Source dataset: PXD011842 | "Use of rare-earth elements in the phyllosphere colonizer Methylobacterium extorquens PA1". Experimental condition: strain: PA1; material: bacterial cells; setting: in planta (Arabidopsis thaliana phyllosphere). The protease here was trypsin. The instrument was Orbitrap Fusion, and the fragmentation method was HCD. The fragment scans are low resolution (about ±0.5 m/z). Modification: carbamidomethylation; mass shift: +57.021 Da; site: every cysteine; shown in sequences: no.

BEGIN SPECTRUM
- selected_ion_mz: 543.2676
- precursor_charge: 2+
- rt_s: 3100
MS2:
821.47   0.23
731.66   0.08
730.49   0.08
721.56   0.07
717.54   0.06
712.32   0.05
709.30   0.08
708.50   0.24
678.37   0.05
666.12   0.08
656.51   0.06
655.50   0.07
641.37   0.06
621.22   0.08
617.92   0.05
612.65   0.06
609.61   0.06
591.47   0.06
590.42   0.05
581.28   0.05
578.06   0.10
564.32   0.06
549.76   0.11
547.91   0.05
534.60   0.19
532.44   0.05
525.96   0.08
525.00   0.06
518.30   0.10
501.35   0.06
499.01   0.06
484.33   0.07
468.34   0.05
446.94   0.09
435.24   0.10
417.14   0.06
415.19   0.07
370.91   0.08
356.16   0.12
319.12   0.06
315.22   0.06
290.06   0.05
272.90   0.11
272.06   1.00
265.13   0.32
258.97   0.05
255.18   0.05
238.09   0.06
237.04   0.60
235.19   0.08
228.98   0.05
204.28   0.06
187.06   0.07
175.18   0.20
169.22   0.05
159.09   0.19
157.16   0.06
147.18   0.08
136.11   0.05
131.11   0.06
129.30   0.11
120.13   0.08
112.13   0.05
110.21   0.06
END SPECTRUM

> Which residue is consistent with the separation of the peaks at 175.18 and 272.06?
The peaks are 96.88 apart, matching proline (P) with residue mass 97.05.

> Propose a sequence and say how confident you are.
TYLSSFDPR - high, 99%

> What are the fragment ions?
120.13 (immonium F); 136.11 (immonium Y); 157.16 (y(1)-H2O); 175.18 (y(1)); 237.04 (a(2)); 255.18 (y(2)-NH3); 265.13 (b(2)); 272.06 (y(2)); 534.60 (precursor-H2O(2+)); 708.50 (y(6)); 709.30 (y(6) 13C); 821.47 (y(7))

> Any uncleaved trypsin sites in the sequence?
No.